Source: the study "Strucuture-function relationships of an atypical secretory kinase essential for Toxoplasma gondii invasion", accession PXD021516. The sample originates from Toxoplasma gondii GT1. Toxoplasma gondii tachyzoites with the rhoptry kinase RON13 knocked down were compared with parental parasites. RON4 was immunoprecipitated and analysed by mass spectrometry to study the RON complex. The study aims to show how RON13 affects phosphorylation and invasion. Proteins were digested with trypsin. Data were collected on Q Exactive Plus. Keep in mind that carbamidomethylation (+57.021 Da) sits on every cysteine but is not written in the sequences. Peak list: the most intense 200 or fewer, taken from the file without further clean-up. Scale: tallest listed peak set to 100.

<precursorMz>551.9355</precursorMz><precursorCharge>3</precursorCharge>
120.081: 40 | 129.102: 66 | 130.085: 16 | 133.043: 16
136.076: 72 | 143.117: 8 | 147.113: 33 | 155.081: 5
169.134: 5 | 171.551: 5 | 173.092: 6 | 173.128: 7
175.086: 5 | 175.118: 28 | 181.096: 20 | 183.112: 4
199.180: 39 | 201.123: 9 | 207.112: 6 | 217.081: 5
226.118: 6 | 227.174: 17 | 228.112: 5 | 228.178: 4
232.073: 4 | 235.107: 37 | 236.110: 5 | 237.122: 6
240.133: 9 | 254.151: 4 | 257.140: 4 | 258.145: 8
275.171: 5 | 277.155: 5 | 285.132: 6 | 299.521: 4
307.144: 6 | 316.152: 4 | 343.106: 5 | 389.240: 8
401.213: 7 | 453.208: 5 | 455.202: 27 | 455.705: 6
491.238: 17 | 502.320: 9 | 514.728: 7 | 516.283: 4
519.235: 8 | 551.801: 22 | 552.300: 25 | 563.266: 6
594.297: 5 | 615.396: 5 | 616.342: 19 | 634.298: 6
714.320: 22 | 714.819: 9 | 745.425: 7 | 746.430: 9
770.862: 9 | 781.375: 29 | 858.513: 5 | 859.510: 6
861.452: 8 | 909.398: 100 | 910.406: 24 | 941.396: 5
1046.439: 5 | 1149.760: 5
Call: ILYAFHPGGCHPER
P(correct): 90%
PTMs: only the fixed ones; Calculated mass: 1652.7882 Da; Matched intensity: 52%; Bonds covered: 5 of 13; Protein: Inner membrane complex protein IMC2A (TGGT1_228170, S7UX86); Location: 696-709; Organism: Toxoplasma gondii; Observed mass: 1652.785 Da
Peak identities: 909.398 (y8), 136.076 (immonium Y), 120.081 (immonium F), 199.180 (a2), 235.107 (internal-YA), 175.118 (y1), 455.202 (y8(2+)), 910.406 (y8+i), 714.320 (y12(2+)), 227.174 (b2), 133.043 (immonium C(cam)), 770.862 (y13(2+)), 714.819 (y12(2+)+i), 519.235 (internal-YAFH), 514.728 (y9-18(2+)), 401.213 (y3), 207.112 (internal-YA-28), 455.705 (y8(2+)+i), 285.132 (internal-FH), 277.155 (internal-LY), 155.081 (internal-PG), 236.110 (internal-YA+i), 257.140 (internal-FH-28), 228.178 (b2+i)